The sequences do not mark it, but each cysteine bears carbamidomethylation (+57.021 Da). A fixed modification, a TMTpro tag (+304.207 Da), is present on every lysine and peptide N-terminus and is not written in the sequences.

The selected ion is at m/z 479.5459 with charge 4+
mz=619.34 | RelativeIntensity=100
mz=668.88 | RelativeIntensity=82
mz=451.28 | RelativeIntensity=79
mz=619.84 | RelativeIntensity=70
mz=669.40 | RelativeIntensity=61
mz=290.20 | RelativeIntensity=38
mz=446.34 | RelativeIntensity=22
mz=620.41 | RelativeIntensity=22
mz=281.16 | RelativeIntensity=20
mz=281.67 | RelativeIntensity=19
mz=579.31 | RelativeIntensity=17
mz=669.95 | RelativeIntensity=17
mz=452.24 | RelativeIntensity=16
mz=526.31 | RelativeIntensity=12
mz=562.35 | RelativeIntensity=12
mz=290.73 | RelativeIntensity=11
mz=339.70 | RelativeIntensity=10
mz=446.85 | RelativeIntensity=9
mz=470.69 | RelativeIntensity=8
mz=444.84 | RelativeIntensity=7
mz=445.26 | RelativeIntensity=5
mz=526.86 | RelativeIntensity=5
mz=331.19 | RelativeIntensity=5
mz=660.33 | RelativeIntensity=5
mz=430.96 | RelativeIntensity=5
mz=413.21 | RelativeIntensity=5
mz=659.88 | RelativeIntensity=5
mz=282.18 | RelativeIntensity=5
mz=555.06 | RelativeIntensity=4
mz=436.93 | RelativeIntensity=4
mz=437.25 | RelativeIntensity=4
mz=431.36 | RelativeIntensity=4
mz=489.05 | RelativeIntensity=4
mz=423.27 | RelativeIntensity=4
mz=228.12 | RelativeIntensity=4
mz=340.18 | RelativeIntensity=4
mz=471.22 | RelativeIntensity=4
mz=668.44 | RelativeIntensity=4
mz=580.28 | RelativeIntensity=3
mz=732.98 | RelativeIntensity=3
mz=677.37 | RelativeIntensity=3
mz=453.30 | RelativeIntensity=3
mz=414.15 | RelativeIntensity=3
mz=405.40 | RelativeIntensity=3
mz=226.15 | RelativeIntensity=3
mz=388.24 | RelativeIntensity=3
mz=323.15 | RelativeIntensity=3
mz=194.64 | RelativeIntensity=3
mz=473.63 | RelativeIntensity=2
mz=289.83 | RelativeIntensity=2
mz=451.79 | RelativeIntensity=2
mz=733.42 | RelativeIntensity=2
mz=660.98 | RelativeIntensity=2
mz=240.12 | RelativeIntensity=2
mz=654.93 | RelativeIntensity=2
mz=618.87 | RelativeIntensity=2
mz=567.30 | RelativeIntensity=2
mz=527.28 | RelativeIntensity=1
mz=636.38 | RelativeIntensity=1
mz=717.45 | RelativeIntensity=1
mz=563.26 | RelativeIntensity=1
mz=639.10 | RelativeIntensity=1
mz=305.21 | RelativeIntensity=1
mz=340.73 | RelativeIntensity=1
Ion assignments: y(2)++ = 290.20 | y(3)++ = 339.70 | y(1)+ = 451.28 | b(7)++ = 526.31 | y(2)-NH3+ = 562.35 | y(2)-NH3+ 13C = 563.26 | y(2)+ = 579.31 | y(2)+ 13C = 580.28 | b(9)++ = 619.34 | b(10)++ = 668.88
Hits:
- AVQVHLVGEVQK 98%
Modifications: only the fixed ones
Explained intensity: 46%
Backbone bonds with an ion: 4 of 11
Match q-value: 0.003
Order taken from the database: A1-V7, G8-E9

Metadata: Sample origin: Streptomyces formicae. Experimental condition: material: whole-cell biomass; medium: SFM agar; time: 5 days growth. Proteolysis: trypsin. Spectra from Orbitrap Eclipse, fragmentation method CID. Expect fragment mass errors of up to 0.5 m/z.